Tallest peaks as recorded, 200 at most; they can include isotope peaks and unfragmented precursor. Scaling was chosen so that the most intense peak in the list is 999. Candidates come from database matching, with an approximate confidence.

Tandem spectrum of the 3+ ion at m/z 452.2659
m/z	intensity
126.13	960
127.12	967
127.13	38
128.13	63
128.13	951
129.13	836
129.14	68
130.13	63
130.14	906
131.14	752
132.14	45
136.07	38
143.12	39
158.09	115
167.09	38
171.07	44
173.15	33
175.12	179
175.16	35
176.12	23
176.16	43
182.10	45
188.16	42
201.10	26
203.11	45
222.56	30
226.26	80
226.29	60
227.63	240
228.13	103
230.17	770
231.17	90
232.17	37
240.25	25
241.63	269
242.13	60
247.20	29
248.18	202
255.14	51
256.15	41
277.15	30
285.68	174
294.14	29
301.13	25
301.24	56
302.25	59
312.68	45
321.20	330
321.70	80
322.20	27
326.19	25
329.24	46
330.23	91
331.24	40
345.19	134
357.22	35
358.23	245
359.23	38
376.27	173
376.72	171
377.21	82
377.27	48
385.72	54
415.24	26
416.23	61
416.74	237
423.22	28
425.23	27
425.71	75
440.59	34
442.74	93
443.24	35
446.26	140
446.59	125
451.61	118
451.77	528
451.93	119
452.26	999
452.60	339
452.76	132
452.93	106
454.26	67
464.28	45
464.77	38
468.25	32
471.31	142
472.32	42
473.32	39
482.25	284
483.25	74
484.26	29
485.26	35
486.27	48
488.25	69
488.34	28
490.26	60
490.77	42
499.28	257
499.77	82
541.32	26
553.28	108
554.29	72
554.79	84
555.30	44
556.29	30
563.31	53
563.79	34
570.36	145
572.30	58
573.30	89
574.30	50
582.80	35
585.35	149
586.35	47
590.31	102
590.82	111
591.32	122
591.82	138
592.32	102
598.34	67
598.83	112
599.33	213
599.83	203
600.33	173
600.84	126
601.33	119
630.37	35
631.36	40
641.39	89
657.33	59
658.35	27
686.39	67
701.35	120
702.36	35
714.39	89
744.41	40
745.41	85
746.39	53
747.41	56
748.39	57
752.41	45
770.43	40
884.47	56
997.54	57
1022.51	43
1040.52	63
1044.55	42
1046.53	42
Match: [+229.1629]-QLNEAH[+57.0215]K[+229.1629]
Confidence: strong, 90%
Close rivals: none found
Modifications: a TMT 6/10/11-plex tag on the N-terminus, carbamidomethylation on H6 and a TMT 6/10/11-plex tag on K7; Calculated monoisotopic mass: 1353.7770 Da; Precursor error: -0.9 ppm; Intensity explained: 58%; From protein: Importin-7 (IPO7, O95373); Position in protein: 25-31; Species: Homo sapiens; Neutral mass: 1353.776 Da; Order not fixed by the main ion series: none
Fragment annotation:
* 376.27 = y_1+
* 570.36 = y_2+
* 285.68 = y_2++
* 641.39 = y_3+
* 321.20 = y_3++
* 770.43 = y_4+
* 385.72 = y_4++
* 884.47 = y_5+
* 442.74 = y_5++
* 499.28 = y_6++
* 358.23 = b_1+
* 471.31 = b_2+
* 585.35 = b_3+
* 714.39 = b_4+
* 490.26 = b_6++
* 312.68 = y_3-NH3++
* 752.41 = y_4-H2O+
* 376.72 = y_4-H2O++
* 377.21 = y_4-NH3++
* 330.23 = a_1+
* 446.26 = p-H2O+++
* 452.26 = p+++
* 230.17 = cleaved tag
* 126.13 = tag reporter
* 127.12 = tag reporter
* 127.13 = tag reporter
* 128.13 = tag reporter
* 128.13 = tag reporter
* 129.13 = tag reporter
* 129.14 = tag reporter
* 130.13 = tag reporter
* 130.14 = tag reporter
* 131.14 = tag reporter
* 132.14 = tag reporter isotope
* 231.17 = cleaved tag isotope
* 232.17 = cleaved tag 2nd isotope
* 321.70 = y_3++ isotope
* 322.20 = y_3++ 2nd isotope
* 359.23 = b_1+ isotope
* 443.24 = y_5++ isotope
* 446.59 = p-H2O+++ isotope
* 452.60 = p+++ isotope
* 452.93 = p+++ 2nd isotope
* 472.32 = b_2+ isotope
* 490.77 = b_6++ isotope

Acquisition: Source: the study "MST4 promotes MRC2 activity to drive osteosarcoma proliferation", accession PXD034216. The sample was prepared from Homo sapiens. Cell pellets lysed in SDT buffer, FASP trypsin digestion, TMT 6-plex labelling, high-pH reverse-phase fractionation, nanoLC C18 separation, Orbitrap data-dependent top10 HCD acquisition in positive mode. Sample conditions: strain: SaOS-2; material: osteosarcoma cells; tmt mix: MST4 overexpression and empty vector control, three replicates each. Cleavage enzyme: trypsin. Which instrument and fragmentation? Orbitrap Fusion and HCD.